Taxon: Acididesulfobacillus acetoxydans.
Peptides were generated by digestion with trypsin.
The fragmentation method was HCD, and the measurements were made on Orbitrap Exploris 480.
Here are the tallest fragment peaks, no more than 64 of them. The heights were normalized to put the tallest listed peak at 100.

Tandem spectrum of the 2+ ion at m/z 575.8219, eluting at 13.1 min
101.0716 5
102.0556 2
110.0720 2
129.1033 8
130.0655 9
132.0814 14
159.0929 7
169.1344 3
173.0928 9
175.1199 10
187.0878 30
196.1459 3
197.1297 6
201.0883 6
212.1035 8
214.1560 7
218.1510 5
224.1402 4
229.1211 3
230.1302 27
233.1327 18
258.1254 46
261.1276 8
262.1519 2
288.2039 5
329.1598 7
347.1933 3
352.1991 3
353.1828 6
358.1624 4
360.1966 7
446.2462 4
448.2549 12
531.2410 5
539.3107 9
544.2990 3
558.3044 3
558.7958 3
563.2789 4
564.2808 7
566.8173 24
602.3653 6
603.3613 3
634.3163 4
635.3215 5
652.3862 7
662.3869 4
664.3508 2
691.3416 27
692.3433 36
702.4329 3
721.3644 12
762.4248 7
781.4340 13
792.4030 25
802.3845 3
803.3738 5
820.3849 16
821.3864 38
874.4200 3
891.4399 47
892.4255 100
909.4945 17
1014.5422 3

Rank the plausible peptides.
QLQELNHLR
Confidence: almost certain, 99%

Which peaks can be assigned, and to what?
- y1+, 175.1199
- y2+, 288.2039
- y4+, 539.3107
- y5+, 652.3862
- y6+, 781.4340
- y7+, 909.4945
- y7-H2O++, 446.2462
- b2-H2O+, 224.1402
- b3-H2O+, 352.1991
- b3-NH3+, 353.1828
- a1+, 101.0716
- a2+, 214.1560
- p-H2O++, 566.8173
- imm. E, 102.0556
- imm. H, 110.0720
Another precursor seems to contribute: AWAEGADSVSR, charge 2, m/z 574.77; its peaks: b2+ 258.1254, y2+ 262.1519, b3+ 329.1598, y4+ 448.2549, y5+ 563.2789, y6+ 634.3163, y7+ 691.3416, y8+ 820.3849